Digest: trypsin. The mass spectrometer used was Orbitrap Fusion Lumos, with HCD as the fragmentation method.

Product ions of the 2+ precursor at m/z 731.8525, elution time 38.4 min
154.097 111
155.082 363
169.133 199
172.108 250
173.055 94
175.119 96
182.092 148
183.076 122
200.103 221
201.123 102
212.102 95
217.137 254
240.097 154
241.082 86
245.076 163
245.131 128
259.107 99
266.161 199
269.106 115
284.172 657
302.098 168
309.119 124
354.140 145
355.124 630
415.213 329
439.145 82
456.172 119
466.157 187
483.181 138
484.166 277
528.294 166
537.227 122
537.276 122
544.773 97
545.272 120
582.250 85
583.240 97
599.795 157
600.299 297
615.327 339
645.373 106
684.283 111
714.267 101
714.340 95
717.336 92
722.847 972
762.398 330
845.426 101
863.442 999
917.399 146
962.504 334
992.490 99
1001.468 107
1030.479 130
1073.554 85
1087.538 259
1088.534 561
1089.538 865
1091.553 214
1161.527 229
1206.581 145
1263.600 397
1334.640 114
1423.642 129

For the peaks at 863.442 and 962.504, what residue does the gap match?
The difference is 99.062, which corresponds to valine (V), residue mass 99.068.

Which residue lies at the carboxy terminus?
K, that is, lysine.

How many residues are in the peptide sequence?
Residues: 13.

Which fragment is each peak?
[(284.17, "y2 +HK"), (415.21, "y3 +M"), (528.29, "y4 +I"), (615.33, "y5 +S"), (762.40, "y6 +F"), (863.44, "y7 +T"), (962.50, "y8 +V"), (1091.55, "y9 +E"), (1206.58, "y10 +D"), (1263.60, "y11 +G"), (1334.64, "y12 +A"), (200.10, "b2 +QA"), (266.16, "y2-H2O"), (845.43, "y7-H2O"), (537.28, "y9-H2O 2+"), (182.09, "b2-H2O"), (183.08, "b2-NH3"), (240.10, "b3-NH3"), (354.14, "b4-H2O"), (355.12, "b4-NH3"), (483.18, "b5-H2O"), (484.17, "b5-NH3"), (582.25, "b6-H2O"), (583.24, "b6-NH3"), (684.28, "b7-NH3"), (917.40, "b9-H2O"), (1030.48, "b10-H2O"), (1161.53, "b11-H2O"), (172.11, "a2"), (722.85, "precursor-H2O 2+"), (173.06, "int(GD)"), (201.12, "int(VT)"), (217.14, "int(IM-CO)"), (245.08, "int(DE)"), (245.13, "int(IM)"), (269.11, "int(MH)"), (302.10, "int(GDE)")]

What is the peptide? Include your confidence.
QAGDEVTFSIMHK (0.99)

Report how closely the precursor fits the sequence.
The theoretical value, m/z 731.8534, yields a relative error of -1.2 ppm.

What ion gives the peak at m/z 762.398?
That's y6 at m/z 762.398, in other words the last 6 residues (FSIMHK), charge 1+.

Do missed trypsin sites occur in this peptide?
The peptide contains none.